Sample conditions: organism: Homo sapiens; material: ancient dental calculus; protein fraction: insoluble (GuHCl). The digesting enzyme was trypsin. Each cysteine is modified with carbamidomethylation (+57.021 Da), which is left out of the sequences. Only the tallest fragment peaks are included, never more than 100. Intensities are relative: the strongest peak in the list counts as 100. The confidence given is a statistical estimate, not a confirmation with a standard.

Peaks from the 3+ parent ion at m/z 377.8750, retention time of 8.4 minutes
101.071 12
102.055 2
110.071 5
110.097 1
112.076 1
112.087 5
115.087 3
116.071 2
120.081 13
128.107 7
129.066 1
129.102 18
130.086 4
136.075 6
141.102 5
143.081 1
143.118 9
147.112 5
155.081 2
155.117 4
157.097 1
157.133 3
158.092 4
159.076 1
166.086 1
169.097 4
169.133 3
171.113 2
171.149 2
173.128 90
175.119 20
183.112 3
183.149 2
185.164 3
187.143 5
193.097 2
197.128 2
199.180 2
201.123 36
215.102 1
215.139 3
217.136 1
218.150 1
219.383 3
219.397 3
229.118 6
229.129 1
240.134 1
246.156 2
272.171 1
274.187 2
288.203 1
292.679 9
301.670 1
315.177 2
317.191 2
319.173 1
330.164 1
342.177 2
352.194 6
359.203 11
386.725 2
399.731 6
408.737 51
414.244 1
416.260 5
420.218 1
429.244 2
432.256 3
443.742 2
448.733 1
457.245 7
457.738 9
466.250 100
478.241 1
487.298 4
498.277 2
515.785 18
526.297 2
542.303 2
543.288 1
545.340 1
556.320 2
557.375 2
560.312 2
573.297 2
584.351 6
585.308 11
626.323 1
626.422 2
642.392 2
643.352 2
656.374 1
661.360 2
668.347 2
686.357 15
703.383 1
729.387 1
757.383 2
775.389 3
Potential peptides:
  TVDLTSRPSR | high, 99%
PTMs: none
Precursor error: -1.1 ppm
Bonds covered: 7 of 9
Peak annotations:
112.087,R-NH3 immonium
158.092,y1-NH3
173.128,a2
175.119,y1
183.112,b2-H2O
187.143,int(LT-CO)
197.128,int(LT-H2O)
201.123,b2
215.102,int(VD)
215.139,int(LT)
229.118,int(DL)
301.670,y5++
330.164,int(DLT)
342.177,y3-NH3
352.194,y6++
359.203,y3
399.731,y7-H2O++
408.737,y7++
457.245,y8-H2O++
457.738,y8-NH3++
466.250,y8++
498.277,y4-NH3
515.785,y9++
585.308,y5-NH3
686.357,y6-NH3
703.383,y6